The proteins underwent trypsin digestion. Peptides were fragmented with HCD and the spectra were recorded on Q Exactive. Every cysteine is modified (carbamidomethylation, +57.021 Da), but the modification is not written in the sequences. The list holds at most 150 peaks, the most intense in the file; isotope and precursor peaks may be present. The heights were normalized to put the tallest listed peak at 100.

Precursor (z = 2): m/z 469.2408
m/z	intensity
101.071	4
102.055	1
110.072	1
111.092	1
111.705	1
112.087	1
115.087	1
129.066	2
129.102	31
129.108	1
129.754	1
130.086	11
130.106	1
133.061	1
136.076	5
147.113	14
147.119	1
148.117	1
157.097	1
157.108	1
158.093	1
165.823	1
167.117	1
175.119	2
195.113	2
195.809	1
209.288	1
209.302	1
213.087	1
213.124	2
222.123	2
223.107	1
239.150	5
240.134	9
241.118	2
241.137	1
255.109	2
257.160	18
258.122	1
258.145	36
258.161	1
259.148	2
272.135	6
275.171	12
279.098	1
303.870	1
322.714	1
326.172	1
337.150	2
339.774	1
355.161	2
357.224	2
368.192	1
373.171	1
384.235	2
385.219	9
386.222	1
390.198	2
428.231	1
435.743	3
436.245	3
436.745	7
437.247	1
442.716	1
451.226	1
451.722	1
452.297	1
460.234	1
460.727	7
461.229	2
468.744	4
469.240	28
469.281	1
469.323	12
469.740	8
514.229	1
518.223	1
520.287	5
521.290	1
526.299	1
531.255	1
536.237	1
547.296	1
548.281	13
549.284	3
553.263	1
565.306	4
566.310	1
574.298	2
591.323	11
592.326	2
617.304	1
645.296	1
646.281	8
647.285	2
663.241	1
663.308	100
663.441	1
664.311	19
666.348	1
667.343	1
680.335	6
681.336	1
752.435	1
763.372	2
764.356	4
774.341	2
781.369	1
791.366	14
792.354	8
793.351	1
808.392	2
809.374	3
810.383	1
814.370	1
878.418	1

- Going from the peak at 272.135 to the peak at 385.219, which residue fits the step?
  Observed 113.084, residue mass 113.084, matched to leucine or isoleucine (L/I).

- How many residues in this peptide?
  A total of 7 residues.

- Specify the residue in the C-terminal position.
  Lysine (K).

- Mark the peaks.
  147.113 [y1], 275.171 [y2], 390.198 [y3], 553.263 [y4], 666.348 [y5], 781.369 [y6], 272.135 [b2], 385.219 [b3], 548.281 [b4], 663.308 [b5], 791.366 [b6], 129.102 [y1-18], 130.086 [y1-17], 257.160 [y2-18], 258.145 [y2-17], 373.171 [y3-17], 536.237 [y4-17], 255.109 [b2-17], 368.192 [b3-17], 531.255 [b4-17], 645.296 [b5-18], 646.281 [b5-17], 774.341 [b6-17], 357.224 [a3], 520.287 [a4], 763.372 [a6], 460.234 [prec-18(2+)], 460.727 [prec-17(2+)], 469.240 [prec(2+)], 279.098 [internal-YD], 101.071 [Q immonium], 112.087 [R-17 immonium], 136.076 [Y immonium], 148.117 [y1 iso1], 258.161 [y2-18 iso1], 259.148 [y2-17 iso1], 386.222 [b3 iso1], 461.229 [prec-17(2+) iso1], 469.740 [prec(2+) iso1], 521.290 [a4 iso1], 549.284 [b4 iso1], 647.285 [b5-17 iso1], 664.311 [b5 iso1]

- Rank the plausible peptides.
  1. RDIYDQK, probability 0.99

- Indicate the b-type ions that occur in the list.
  b2, b3, b4, b5 and b6.

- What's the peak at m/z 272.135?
  The peak at m/z 272.135 belongs to b2, i.e. the first 2 residues (RD), charge 1+.

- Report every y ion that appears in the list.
  y1, y2, y3, y4, y5 and y6.